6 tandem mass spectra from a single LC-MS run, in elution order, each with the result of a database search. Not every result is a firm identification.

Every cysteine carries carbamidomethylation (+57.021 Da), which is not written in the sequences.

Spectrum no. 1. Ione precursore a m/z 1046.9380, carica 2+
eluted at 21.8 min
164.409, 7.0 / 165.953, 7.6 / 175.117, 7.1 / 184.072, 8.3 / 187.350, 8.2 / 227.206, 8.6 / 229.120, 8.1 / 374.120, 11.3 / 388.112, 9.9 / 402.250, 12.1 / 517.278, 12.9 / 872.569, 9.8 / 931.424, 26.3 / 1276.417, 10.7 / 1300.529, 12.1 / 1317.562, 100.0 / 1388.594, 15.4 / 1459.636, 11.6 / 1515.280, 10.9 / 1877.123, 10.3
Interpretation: IDEEM(+15.99)AAPSSDGNAGDDNLR
Chance of being right: 90%
Modifications: oxidation on M5; Observed mass: 2091.861 Da
Peak identities: [(1317.562, "y13"), (931.424, "y9"), (1388.594, "y14"), (517.278, "y4"), (1300.529, "y13-NH3"), (402.250, "y3"), (1459.636, "y15"), (374.120, "int(DEE)"), (229.120, "b2"), (175.117, "y1")]

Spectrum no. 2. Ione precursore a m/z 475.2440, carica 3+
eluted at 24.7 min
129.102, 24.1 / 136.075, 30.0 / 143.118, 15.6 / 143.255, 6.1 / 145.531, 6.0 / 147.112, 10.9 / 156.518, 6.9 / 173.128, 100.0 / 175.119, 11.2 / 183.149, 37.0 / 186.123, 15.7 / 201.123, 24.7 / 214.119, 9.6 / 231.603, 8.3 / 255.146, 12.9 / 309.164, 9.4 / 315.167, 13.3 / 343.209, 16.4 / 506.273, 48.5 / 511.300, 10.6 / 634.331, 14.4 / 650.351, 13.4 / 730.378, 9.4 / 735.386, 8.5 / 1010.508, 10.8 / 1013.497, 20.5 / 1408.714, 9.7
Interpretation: TVNVSSTTQYAPR
Chance of being right: 99%
Modifications: none; Observed mass: 1422.710 Da
Peak identities: [(173.128, "a2"), (506.273, "y4"), (136.075, "immonium Y"), (201.123, "b2"), (343.209, "y3"), (186.123, "int(VN-CO)"), (634.331, "y5"), (315.167, "b3"), (255.146, "y2-NH3"), (175.119, "y1"), (214.119, "int(VN)"), (735.386, "y6")]

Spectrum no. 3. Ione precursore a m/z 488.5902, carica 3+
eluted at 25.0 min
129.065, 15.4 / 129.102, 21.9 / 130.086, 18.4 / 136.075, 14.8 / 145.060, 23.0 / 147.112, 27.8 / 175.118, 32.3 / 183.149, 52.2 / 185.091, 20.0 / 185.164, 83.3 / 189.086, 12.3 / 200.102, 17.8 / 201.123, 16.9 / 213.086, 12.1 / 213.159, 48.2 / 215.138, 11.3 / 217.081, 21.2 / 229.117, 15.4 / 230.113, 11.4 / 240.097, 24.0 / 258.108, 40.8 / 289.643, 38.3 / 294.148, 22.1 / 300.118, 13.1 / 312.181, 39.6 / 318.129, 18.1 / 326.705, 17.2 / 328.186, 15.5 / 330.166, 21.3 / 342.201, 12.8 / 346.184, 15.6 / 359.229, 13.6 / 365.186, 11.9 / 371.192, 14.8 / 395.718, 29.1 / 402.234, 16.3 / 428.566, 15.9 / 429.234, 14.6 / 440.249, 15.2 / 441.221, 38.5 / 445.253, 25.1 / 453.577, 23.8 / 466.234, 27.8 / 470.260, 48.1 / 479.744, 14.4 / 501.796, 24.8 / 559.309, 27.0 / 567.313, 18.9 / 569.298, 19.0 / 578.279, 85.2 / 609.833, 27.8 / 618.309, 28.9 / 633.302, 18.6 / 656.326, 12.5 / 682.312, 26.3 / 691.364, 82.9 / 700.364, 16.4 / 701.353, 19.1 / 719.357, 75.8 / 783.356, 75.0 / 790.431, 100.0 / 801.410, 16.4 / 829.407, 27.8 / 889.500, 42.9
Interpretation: SGTTDLVVLHEHR
Chance of being right: 99%
Modifications: none; Observed mass: 1462.749 Da
Peak identities: [(790.431, "y6"), (578.279, "y4"), (691.364, "y5"), (889.500, "y7"), (312.181, "y2"), (441.221, "y3"), (289.643, "y4 2+"), (175.118, "y1"), (395.718, "y6 2+"), (609.833, "y10 2+"), (559.309, "y9 2+"), (445.253, "y7 2+"), (501.796, "y8 2+"), (145.060, "b2"), (330.166, "int(TDL)"), (318.129, "int(TTD)"), (346.184, "y5 2+"), (328.186, "int(DLV)"), (429.234, "int(TDLV)"), (300.118, "int(TTD-H2O)"), (656.326, "b7-H2O")]

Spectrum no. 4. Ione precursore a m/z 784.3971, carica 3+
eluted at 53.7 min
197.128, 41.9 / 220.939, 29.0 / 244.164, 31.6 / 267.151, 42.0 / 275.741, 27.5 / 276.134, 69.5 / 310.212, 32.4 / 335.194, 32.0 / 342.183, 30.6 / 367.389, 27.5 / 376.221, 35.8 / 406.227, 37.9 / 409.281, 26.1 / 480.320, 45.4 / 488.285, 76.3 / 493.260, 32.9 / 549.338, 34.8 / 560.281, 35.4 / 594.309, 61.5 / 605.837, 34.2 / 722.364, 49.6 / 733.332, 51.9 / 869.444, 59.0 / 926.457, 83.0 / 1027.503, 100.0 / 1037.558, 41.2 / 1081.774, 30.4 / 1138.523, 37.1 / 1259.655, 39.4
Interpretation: FFNQNVISVFQTGFQTSASTK
Chance of being right: 90%
Modifications: none; Observed mass: 2350.169 Da
Peak identities: [(1027.503, "y10"), (926.457, "y9"), (276.134, "int(FQ)"), (594.309, "y6"), (869.444, "y8"), (733.332, "b6-NH3"), (722.364, "y7"), (267.151, "a2"), (406.227, "y4"), (1138.523, "y11-NH3"), (493.260, "y5"), (335.194, "y3")]

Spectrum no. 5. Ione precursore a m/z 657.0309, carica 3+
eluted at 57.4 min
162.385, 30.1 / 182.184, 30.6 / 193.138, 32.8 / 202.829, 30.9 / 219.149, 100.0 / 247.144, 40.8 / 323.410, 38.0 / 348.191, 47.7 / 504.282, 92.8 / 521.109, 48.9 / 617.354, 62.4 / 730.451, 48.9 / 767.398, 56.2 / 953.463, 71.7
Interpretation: VPLGGINSLCEVLLGVSNK
Chance of being right: 60%
Observed mass: 1968.071 Da
Peak identities: [(504.282, "y5"), (617.354, "y6"), (730.451, "y7"), (348.191, "y3")]

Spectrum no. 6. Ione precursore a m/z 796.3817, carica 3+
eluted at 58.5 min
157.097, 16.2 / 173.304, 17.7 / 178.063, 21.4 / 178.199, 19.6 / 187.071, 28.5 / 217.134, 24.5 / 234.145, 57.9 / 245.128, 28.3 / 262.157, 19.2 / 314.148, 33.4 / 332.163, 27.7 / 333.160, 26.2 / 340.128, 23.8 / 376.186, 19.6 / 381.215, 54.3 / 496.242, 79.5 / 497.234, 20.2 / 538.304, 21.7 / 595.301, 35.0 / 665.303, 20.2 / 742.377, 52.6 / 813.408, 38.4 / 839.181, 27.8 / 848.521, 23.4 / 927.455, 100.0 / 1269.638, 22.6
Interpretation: ADSPFSLICQNNLNAFVDFSK
Chance of being right: 90%
Modifications: only the fixed ones; Observed mass: 2386.123 Da
Peak identities: [(927.455, "y8"), (496.242, "y4"), (234.145, "y2"), (381.215, "y3"), (742.377, "y6"), (813.408, "y7"), (595.301, "y5"), (314.148, "int(SPF-H2O)"), (187.071, "b2"), (245.128, "int(PF)"), (332.163, "int(SPF)"), (217.134, "int(PF-CO)")]

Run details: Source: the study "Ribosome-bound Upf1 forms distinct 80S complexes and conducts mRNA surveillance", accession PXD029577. The sample was sourced from Saccharomyces cerevisiae. The study asks when and how the nonsense-mediated mRNA decay factors Upf1, Upf2 and Upf3 associate with ribosomes in yeast. FLAG-tagged wild-type and mutant Upf proteins were immunopurified with their bound ribosomes, and the input and immunopurified ribosome fractions were analysed by mass spectrometry. Biological triplicates of each strain were measured in technical triplicate. Conditions of this sample: method: Orbitrap Fusion Lumos, C-terminal FLAG tag dataset. Proteolysis was carried out with trypsin.